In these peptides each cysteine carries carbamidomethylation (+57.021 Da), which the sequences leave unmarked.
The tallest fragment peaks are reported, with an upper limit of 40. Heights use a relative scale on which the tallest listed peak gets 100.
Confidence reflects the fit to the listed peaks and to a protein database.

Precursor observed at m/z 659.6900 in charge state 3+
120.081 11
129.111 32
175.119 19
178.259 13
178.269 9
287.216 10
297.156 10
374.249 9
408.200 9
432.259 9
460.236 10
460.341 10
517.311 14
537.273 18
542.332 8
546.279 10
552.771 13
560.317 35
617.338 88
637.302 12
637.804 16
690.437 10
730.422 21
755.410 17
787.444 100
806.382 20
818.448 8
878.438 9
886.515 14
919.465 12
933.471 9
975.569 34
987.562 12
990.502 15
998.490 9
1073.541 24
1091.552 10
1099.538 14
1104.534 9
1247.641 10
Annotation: y1 175.119; b4 408.200; y4 432.259; b9^2 460.236; b11-18^2 537.273; b11^2 546.279; y6 560.317; y7 617.338; y8 730.422; y9 787.444; b8 806.382; y10 886.515; b9 919.465; y11 987.562; b10 990.502; b11-18 1073.541; b11 1091.552; b13 1247.641
Proposed peptide: GVHNPATELATVGLGGAASVR
Confidence: secure
Theoretical neutral mass: 1976.0439 Da
Bonds covered: 11 of 20
Residues whose order the peaks leave open: G1-N4, P5-E8, G16-A17, A18-V20

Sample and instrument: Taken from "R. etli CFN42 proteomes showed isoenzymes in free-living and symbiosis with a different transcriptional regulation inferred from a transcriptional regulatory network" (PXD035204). The sample is from Rhizobium etli CFN 42. Sample details: strain: CFN42; material: free-living cells; setting: free-living culture; time: 6 h growth; medium: minimal medium with ammonium chloride and succinate. The protease used was trypsin. The peptide ions were fragmented by HCD; the mass spectrometer was LTQ.